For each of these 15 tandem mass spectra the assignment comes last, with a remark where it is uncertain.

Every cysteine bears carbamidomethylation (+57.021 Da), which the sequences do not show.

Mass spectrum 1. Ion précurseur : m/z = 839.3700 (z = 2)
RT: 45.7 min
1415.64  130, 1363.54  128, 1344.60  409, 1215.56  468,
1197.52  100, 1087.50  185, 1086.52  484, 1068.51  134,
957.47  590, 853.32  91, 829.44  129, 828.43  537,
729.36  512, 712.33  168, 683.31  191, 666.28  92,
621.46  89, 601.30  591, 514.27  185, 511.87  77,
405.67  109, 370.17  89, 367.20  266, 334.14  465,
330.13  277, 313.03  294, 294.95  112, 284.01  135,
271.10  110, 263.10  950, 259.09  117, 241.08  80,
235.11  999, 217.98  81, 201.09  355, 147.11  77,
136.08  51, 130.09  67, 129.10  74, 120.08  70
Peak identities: 147.11 [y1 +K], 367.20 [y3 +GY], 514.27 [y4 +F], 601.30 [y5 +S], 729.36 [y6 +Q], 828.43 [y7 +V], 957.47 [y8 +E], 1086.52 [y9 +E], 1215.56 [y10 +E], 1344.60 [y11 +E], 1415.64 [y12 +A], 263.10 [b2 +DF], 334.14 [b3 +A], 129.10 [y1-18], 130.09 [y1-17], 712.33 [y6-17], 1068.51 [y9-18], 235.11 [a2], 201.09 [internal AE], 241.08 [internal EE-18], 259.09 [internal EE], 330.13 [internal AEE], 120.08 [F immonium], 136.08 [Y immonium]
Candidate: DFAEEEEVQSFGYK
Confidence: 99%
Calculated mass: 1676.7206 Da | Mass error: +2.9 ppm

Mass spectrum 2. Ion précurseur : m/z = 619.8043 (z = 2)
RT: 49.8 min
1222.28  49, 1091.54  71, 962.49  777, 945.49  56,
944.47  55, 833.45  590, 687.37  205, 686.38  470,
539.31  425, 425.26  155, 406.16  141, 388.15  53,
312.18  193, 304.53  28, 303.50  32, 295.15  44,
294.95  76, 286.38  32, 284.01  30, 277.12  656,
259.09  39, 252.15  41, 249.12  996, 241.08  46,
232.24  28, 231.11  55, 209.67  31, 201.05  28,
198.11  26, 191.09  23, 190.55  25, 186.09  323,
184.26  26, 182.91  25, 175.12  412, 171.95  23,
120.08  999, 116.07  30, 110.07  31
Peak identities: 175.12 [y1 +R], 312.18 [y2 +H], 425.26 [y3 +L], 539.31 [y4 +N], 686.38 [y5 +F], 833.45 [y6 +F], 962.49 [y7 +E], 1091.54 [y8 +E], 277.12 [b2 +FE], 406.16 [b3 +E], 295.15 [y2-17], 944.47 [y7-18], 388.15 [b3-18], 249.12 [a2], 241.08 [internal EE-18], 259.09 [internal EE], 110.07 [H immonium], 120.08 [F immonium]
Candidate: FEEFFNLHR
Confidence: 99%
Calculated mass: 1237.5880 Da | Mass error: +4.9 ppm

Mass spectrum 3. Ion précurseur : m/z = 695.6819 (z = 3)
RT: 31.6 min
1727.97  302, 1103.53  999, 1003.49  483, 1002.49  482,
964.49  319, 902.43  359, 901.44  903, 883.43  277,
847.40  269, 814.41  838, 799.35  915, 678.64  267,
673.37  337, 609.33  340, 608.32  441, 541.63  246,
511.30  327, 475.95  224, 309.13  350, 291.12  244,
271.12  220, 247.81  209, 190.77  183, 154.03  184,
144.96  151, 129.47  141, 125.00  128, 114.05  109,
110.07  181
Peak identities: 511.30 [y4], 814.41 [y7 +STD], 901.44 [y8 +S], 1002.49 [y9 +T], 1103.53 [y10 +T], 309.13 [b3 +GNH], 608.32 [b6 +SVL], 883.43 [b9 +SST], 291.12 [b3-18], 964.49 [b10-18], 110.07 [H immonium], 1003.49 [y9 M+1]
Candidate: GNHSVLSSTVTTSSTDLNHK
Confidence: 90%
Calculated mass: 2084.0134 Da | Mass error: +5.0 ppm

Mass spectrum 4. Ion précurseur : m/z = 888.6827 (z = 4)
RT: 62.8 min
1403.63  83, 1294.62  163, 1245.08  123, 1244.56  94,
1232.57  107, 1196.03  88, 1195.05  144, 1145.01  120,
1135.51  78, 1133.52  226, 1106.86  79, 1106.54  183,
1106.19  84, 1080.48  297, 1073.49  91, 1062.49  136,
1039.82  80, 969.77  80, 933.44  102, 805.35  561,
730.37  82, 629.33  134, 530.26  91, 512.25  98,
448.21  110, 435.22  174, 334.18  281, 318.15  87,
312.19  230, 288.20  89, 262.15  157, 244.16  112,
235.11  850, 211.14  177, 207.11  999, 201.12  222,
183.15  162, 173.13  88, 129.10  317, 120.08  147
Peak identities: 262.15 [y2 +SR], 448.21 [y4 +GE], 805.35 [y7 +PME], 933.44 [y8 +K], 1062.49 [y9 +E], 1133.52 [y10 +A], 1080.48 [y19(2+)], 1195.05 [y21(2+) +TK], 235.11 [b2 +SF], 334.18 [b3 +V], 435.22 [b4 +T], 1135.51 [y20-18(2+)], 207.11 [a2], 173.13 [internal VT-28], 183.15 [internal PL-28], 201.12 [internal VT], 211.14 [internal PL], 312.19 [internal TPL], 318.15 [internal SMV], 530.26 [internal PLTSM], 629.33 [internal PLTSMV], 120.08 [F immonium]
Candidate: SFVTPLTSMVVTKPDDQEQSQVAEKPMEGESR at M+1
Confidence: 90%
Calculated mass: 3549.6967 Da

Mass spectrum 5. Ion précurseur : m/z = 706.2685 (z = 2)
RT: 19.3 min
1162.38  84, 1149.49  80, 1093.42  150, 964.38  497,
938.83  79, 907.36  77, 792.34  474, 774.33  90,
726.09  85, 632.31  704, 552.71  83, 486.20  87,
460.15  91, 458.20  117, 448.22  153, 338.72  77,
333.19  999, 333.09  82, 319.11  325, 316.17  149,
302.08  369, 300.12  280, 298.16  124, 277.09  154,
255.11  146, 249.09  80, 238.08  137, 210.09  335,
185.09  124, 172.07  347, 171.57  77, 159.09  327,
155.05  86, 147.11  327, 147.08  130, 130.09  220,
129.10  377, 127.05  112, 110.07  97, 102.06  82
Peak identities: 147.11 [y1 +K], 333.19 [y2 +W], 448.22 [y3 +D], 632.31 [y5 +PS], 792.34 [y6 +C], 907.36 [y7 +D], 964.38 [y8 +G], 1093.42 [y9 +E], 172.07 [b2 +GN], 319.11 [b3 +M(ox)], 129.10 [y1-18], 130.09 [y1-17], 316.17 [y2-17], 774.33 [y6-18], 155.05 [b2-17], 255.11 [b3-64], 302.08 [b3-17], 185.09 [internal PS], 249.09 [internal M(ox)E-28], 277.09 [internal M(ox)E], 300.12 [internal PSD], 333.09 [internal GDC], 460.15 [internal DCPS], 486.20 [internal PSDW], 102.06 [E immonium], 159.09 [W immonium]
Candidate: GNM(ox)EGDCPSDWK
Confidence: 99%
Calculated mass: 1410.5180 Da | Mass error: +3.1 ppm

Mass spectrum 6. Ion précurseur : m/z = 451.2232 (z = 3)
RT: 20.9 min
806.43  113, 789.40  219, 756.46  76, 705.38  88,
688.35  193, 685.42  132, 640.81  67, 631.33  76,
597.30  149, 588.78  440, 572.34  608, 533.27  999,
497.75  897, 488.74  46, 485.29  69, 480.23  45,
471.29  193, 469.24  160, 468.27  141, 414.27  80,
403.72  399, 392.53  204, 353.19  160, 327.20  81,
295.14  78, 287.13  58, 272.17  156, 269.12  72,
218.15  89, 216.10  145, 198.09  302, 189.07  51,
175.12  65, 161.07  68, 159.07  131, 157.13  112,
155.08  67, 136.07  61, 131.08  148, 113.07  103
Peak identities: 175.12 [y1 +R], 272.17 [y2 +P], 485.29 [y4 +GR], 705.38 [y6 +GY], 353.19 [y6(2+)], 806.43 [y7 +T], 403.72 [y7(2+)], 469.24 [y8(2+) +M], 497.75 [y9(2+) +G], 533.27 [y10(2+) +A], 597.30 [y11(2+) +Q], 640.81 [y12(2+) +S], 159.07 [b2 +AS], 287.13 [b3 +Q], 468.27 [y4-17], 631.33 [y5-17], 688.35 [y6-17], 789.40 [y7-17], 488.74 [y9-18(2+)], 588.78 [y11-17(2+)], 269.12 [b3-18], 131.08 [a2], 161.07 [internal GM-28], 189.07 [internal GM], 198.09 [internal SQ-18], 216.10 [internal SQ], 136.07 [Y immonium]
Candidate: ASQAGMTGYGRPR
Confidence: 99%
Calculated mass: 1350.6463 Da | Mass error: +1.1 ppm

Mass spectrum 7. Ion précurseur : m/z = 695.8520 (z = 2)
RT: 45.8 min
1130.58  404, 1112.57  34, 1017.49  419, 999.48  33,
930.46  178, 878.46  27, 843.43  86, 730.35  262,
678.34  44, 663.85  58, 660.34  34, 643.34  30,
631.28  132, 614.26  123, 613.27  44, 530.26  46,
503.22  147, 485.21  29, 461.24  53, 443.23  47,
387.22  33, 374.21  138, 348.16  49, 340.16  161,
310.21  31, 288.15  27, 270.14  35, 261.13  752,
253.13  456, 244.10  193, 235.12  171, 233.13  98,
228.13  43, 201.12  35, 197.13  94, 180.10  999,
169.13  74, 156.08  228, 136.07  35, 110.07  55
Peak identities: 156.08 [y1 +H], 253.13 [y2 +P], 340.16 [y3 +S], 503.22 [y4 +Y], 631.28 [y5 +Q], 730.35 [y6 +V], 843.43 [y7 +I], 930.46 [y8 +S], 1017.49 [y9 +S], 1130.58 [y10 +I], 261.13 [b2 +LM(ox)], 374.21 [b3 +I], 461.24 [b4 +S], 235.12 [y2-18], 485.21 [y4-18], 613.27 [y5-18], 614.26 [y5-17], 999.48 [y9-18], 1112.57 [y10-18], 197.13 [b2-64], 310.21 [b3-64], 443.23 [b4-18], 530.26 [b5-18], 643.34 [b6-18], 233.13 [a2], 663.85 [p-64(2+)], 201.12 [internal IS], 228.13 [internal VQ], 270.14 [internal ISS-18], 288.15 [internal ISS], 348.16 [internal M(ox)IS], 387.22 [internal SSIV], 110.07 [H immonium], 136.07 [Y immonium]
Candidate: LM(ox)ISSIVQYSPH
Confidence: 99%
Calculated mass: 1389.6962 Da | Mass error: -4.9 ppm

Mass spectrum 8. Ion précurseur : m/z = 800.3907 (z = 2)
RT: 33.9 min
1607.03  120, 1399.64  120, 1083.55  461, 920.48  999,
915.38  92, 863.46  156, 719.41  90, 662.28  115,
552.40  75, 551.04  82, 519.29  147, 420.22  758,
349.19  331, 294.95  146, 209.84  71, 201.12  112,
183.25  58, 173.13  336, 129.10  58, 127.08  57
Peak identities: 349.19 [y3 +SSR], 420.22 [y4 +A], 519.29 [y5 +V], 719.41 [y7 +SL], 863.46 [y9 +GS], 920.48 [y10 +G], 1083.55 [y11 +Y], 1399.64 [y14 +N(deam)SN], 201.12 [b2 +SL], 662.28 [b6-18], 173.13 [a2]
Candidate: SLN(deam)SNYGGSSLVASSR
Confidence: 45%
Alternatives: SLNSN(deam)YGGSSLVASSR, probability 25%; SLNSNYGGSSLVASSR at M+1, probability 20%

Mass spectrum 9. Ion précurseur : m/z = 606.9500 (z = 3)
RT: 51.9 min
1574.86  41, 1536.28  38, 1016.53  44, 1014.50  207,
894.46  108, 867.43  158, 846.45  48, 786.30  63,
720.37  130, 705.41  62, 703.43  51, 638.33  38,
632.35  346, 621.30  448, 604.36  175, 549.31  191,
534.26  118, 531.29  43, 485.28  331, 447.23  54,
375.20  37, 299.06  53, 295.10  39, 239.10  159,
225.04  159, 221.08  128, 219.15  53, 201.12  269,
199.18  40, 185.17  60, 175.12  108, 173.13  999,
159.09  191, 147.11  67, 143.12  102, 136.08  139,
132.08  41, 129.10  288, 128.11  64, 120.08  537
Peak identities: 175.12 [y1 +R], 447.23 [y4 +SQG], 534.26 [y5 +S], 621.30 [y6 +S], 720.37 [y7 +V], 867.43 [y8 +F], 1014.50 [y9 +F], 120.08 [F immonium]
Candidate: (carb)-MNGSESRFFVSSSQGR
Confidence: 90%
Calculated mass: 1817.8115 Da | Mass error: +9.2 ppm

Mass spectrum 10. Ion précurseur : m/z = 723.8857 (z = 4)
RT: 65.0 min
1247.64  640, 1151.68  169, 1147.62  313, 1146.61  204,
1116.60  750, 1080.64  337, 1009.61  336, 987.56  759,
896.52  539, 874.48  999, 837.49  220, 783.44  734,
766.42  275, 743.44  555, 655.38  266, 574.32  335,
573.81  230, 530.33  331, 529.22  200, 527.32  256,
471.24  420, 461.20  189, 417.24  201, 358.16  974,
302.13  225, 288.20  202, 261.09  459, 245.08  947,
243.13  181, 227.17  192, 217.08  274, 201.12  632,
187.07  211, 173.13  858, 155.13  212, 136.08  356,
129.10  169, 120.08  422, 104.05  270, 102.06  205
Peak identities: 288.20 [y2 +LR], 417.24 [y3 +E], 530.33 [y4 +L], 743.44 [y6 +NV], 874.48 [y7 +M], 987.56 [y8 +L], 1116.60 [y9 +E], 1247.64 [y10 +M], 358.16 [internal ELD], 461.20 [internal SIME], 102.06 [E immonium], 104.05 [M immonium], 136.08 [Y immonium]
Candidate: (ac)-KRQEELDRGYKSIMELMNVLELR
Confidence: 90%
Calculated mass: 2891.4997 Da | Mass error: +4.8 ppm

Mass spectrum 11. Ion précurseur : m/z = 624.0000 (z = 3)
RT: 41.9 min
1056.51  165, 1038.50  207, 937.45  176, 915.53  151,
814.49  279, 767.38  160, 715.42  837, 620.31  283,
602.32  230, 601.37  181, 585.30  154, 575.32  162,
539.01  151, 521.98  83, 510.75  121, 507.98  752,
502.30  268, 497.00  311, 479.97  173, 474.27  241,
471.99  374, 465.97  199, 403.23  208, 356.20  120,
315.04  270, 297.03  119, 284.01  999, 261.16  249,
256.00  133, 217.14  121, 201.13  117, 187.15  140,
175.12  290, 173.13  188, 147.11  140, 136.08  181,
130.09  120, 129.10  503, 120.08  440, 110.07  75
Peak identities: 147.11 [y1 +K], 261.16 [y2 +N], 474.27 [y4 +NV], 602.32 [y5 +Q], 715.42 [y6 +I], 814.49 [y7 +V], 915.53 [y8 +T], 620.31 [b6], 767.38 [b7 +F], 1056.51 [b10 +STT], 129.10 [y1-18], 130.09 [y1-17], 585.30 [y5-17], 937.45 [b9-18], 1038.50 [b10-18], 356.20 [internal IQN], 120.08 [F immonium]
Candidate: KFTAGDFSTTVIQNVNK
Confidence: 99%
Calculated mass: 1868.9632 Da | Mass error: +8.0 ppm

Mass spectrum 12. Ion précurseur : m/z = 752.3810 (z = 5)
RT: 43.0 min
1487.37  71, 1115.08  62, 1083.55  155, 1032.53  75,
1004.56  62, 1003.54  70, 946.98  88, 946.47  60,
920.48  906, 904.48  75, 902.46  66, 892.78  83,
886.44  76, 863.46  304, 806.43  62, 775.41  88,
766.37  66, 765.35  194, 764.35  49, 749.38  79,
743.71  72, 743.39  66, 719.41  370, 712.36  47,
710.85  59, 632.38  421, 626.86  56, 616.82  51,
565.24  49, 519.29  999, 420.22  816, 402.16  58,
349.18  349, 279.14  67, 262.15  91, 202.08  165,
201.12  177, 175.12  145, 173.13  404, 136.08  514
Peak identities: 175.12 [y1 +R], 262.15 [y2 +S], 349.18 [y3 +S], 420.22 [y4 +A], 519.29 [y5 +V], 632.38 [y6 +L], 719.41 [y7 +S], 806.43 [y8 +S], 863.46 [y9 +G], 920.48 [y10 +G], 1083.55 [y11 +Y], 201.12 [b2 +SL], 765.35 [b8], 946.47 [b19(2+)], 749.38 [b23(3+)], 902.46 [y10-18], 173.13 [a2], 202.08 [internal NS], 565.24 [internal PAGHSD], 136.08 [Y immonium], 946.98 [b19(2+) M+1]
Candidate: SLPAGHSDIHSLLGPSHNAPIGSLNSNYGGSSLVASSR at M+1
Confidence: 80%
Alternatives: none of these, probability 20%

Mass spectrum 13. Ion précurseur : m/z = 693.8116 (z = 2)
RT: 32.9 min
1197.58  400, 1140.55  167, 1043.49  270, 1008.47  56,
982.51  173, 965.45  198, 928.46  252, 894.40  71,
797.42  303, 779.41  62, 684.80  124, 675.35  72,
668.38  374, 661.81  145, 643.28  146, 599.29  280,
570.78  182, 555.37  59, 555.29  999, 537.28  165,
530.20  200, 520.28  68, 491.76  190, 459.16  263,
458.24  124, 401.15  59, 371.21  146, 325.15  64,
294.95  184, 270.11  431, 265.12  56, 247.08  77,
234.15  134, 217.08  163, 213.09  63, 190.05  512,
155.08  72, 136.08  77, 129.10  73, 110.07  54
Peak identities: 234.15 [y2 +SK], 371.21 [y3 +H], 458.24 [y4 +S], 555.29 [y5 +P], 668.38 [y6 +L], 797.42 [y7 +E], 928.46 [y8 +M], 1043.49 [y9 +D], 1140.55 [y10 +P], 570.78 [y10(2+)], 1197.58 [y11 +G], 599.29 [y11(2+)], 190.05 [b1 +(ac)-M(ox)], 247.08 [b2 +G], 459.16 [b4 +PD], 129.10 [y1-18], 537.28 [y5-18], 779.41 [y7-18], 661.81 [p-64(2+)], 684.80 [p-18(2+)], 155.08 [internal GP], 213.09 [internal PD], 270.11 [internal GPD], 401.15 [internal GPDM], 110.07 [H immonium]
Candidate: (ac)-M(ox)GPDMELPSHSK
Confidence: 99%
Calculated mass: 1385.5955 Da | Mass error: +9.4 ppm

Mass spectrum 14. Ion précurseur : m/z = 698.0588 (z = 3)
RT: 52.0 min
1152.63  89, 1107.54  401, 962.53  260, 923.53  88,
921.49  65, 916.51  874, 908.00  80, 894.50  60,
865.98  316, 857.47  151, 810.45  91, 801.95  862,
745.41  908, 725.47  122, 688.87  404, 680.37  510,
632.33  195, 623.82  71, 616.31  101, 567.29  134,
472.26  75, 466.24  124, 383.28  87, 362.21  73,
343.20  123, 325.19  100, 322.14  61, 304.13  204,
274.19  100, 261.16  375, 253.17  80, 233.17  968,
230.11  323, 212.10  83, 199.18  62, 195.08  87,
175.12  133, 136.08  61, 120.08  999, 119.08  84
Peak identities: 175.12 [y1 +R], 466.24 [y4 +GSF], 567.29 [y5 +T], 680.37 [y6 +L], 1107.54 [y11], 632.33 [y12(2+) +R], 688.87 [y13(2+) +L], 745.41 [y14(2+) +L], 801.95 [y15(2+) +I], 865.98 [y16(2+) +Q], 916.51 [y17(2+) +T], 261.16 [b2 +FL], 362.21 [b3 +T], 623.82 [y12-17(2+)], 857.47 [y16-17(2+)], 908.00 [y17-17(2+)], 472.26 [b4-18], 233.17 [a2], 212.10 [internal TQ-18], 230.11 [internal TQ], 325.19 [internal LTQ-18], 343.20 [internal LTQ], 383.28 [internal LLR], 120.08 [F immonium]
Candidate: FLTQILLRPGASDLTGSFR
Confidence: 99%
Calculated mass: 2091.1477 Da | Mass error: +3.3 ppm

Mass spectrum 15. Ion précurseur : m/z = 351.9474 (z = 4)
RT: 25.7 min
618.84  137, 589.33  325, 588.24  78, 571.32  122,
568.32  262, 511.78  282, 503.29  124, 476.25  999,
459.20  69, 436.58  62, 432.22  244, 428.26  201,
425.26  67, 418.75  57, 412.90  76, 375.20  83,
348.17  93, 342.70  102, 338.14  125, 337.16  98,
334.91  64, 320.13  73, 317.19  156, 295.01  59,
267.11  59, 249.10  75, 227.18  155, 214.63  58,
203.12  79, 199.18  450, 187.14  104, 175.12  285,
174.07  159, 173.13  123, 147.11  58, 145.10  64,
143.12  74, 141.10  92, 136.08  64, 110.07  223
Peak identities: 175.12 [y1 +R], 317.19 [y3 +AA], 432.22 [y4 +D], 511.78 [y9(2+)], 568.32 [y10(2+) +L], 618.84 [y11(2+) +T], 412.90 [y11(3+)], 436.58 [y12(3+) +A], 418.75 [b8(2+)], 141.10 [a2], 110.07 [H immonium]
Candidate: PATLTRPVHDAAR
Confidence: 99%
Calculated mass: 1403.7633 Da | Mass error: -2.0 ppm

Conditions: The sample was obtained from Homo sapiens. Note that fragmentation was by HCD.